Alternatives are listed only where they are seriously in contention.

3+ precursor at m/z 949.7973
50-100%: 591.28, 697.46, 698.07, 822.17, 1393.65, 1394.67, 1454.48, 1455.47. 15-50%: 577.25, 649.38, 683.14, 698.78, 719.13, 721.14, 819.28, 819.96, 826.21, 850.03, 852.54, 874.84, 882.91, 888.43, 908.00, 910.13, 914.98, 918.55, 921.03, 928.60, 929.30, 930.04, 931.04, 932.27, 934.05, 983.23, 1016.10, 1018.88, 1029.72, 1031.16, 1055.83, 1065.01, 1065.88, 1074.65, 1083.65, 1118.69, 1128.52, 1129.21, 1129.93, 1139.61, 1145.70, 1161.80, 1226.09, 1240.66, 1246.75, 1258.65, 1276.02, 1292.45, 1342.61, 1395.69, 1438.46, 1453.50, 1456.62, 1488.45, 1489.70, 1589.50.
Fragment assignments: nothing assigned
Top candidate: unassigned
Measured neutral mass: 2846.370 Da

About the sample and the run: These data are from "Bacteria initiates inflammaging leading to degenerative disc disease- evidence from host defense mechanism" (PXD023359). Sample species: Homo sapiens. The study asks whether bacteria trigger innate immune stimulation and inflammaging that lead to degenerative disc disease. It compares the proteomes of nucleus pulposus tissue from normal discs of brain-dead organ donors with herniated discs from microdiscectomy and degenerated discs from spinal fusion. Recorded for this sample: clinical group: normal disc. The protease used was trypsin. Spectra were acquired by CID fragmentation; the instrument was LTQ Orbitrap Velos. Expect fragment mass errors of up to 0.5 m/z.